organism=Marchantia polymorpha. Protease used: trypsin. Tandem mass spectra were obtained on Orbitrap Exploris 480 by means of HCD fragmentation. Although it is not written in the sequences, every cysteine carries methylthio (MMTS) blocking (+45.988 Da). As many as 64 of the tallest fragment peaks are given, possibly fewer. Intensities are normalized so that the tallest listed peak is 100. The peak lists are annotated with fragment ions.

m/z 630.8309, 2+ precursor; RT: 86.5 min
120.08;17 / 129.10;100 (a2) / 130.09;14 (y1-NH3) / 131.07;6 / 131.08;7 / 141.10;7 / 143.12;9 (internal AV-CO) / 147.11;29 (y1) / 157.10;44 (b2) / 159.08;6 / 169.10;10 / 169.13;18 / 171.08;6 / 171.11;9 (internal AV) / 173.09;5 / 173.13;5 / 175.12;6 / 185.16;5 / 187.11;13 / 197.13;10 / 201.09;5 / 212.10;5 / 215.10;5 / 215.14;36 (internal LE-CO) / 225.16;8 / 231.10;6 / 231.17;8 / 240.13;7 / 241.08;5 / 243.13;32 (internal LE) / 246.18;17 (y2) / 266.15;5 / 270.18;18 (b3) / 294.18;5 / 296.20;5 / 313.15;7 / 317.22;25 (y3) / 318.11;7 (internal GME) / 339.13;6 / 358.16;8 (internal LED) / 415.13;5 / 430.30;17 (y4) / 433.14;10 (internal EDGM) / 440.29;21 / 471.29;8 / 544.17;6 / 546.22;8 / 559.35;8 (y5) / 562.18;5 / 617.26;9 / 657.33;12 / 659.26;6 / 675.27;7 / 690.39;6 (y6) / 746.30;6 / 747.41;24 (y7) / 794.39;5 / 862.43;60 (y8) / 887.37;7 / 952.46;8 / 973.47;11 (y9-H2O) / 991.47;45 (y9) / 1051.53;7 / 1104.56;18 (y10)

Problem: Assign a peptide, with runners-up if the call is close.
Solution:
1. GVLEDGMEIAVK (probable, 90%)